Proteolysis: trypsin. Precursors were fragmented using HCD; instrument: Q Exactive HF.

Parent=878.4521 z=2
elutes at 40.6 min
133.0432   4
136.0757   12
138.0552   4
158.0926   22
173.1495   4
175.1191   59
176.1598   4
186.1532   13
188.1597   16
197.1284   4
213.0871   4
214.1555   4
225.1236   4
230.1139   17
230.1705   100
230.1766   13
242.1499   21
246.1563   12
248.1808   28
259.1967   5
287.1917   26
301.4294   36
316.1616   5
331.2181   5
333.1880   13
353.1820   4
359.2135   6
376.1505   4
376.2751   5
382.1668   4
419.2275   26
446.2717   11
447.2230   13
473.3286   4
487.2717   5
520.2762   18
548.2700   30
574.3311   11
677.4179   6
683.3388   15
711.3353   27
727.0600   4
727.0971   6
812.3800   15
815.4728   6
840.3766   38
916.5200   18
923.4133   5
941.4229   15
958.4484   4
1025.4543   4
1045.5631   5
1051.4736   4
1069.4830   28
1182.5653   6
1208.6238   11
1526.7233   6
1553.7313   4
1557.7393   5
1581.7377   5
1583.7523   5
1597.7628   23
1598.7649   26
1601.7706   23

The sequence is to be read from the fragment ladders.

Precursor m/z 878.4521, charge 2+, neutral mass 1754.890 Da.

Reading from the C-terminal end, the y series starts at water plus a proton (19.018):
y1 175.1191: +156.1013 = R
y2 246.1563: +71.0372 = A
y3 333.1880: +87.0317 = S
y4 446.2717: +113.0837 = L/I
y5 574.3311: +128.0594 = Q
y7 815.4728: +241.1417 = a gap that fits L/I + Q (order open)
y8 916.5200: +101.0472 = T
y9 1045.5631: +129.0431 = E
y10 1208.6238: +163.0607 = Y
Last y ion to MH+: 547.27 = a gap (residues unknown)

b ladder as read from the N-terminus, with a proton (1.007) as the base:
b1 287.1917: +286.1844 = G with the terminal +229.16
b2 447.2230: +160.0313 = C(+57.02)
b3 548.2700: +101.0470 = T
b4 711.3353: +163.0653 = Y
b5 840.3766: +129.0413 = E
b6 941.4229: +101.0463 = T
b7 1069.4830: +128.0601 = Q
b8 1182.5653: +113.0823 = L/I

Peptide: [TMT6plex]-GC[Carbamidomethyl]TYETQLQLSAR | calculated mass: 1754.882 Da. The steps do not tell L from I, so the letters chosen there are not shown by the ladders.

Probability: 0.99
Annotated peaks: C(cam) immonium = 133.0432; Y immonium = 136.0757; y1-NH3 = 158.0926; y1 = 175.1191; internal QL-CO = 214.1555; internal TQ = 230.1139; whole tag = 230.1705; internal QL = 242.1499; y2 = 246.1563; a1 = 259.1967; b1 = 287.1917; y3-NH3 = 316.1616; y3 = 333.1880; a2 = 419.2275; y4 = 446.2717; b2 = 447.2230; a3 = 520.2762; b3 = 548.2700; y5 = 574.3311; a4 = 683.3388; b4 = 711.3353; a5 = 812.3800; y7 = 815.4728; b5 = 840.3766; y8 = 916.5200; b6-H2O = 923.4133; b6 = 941.4229; y9 = 1045.5631; b7-H2O = 1051.4736; b7 = 1069.4830; b8 = 1182.5653; y10 = 1208.6238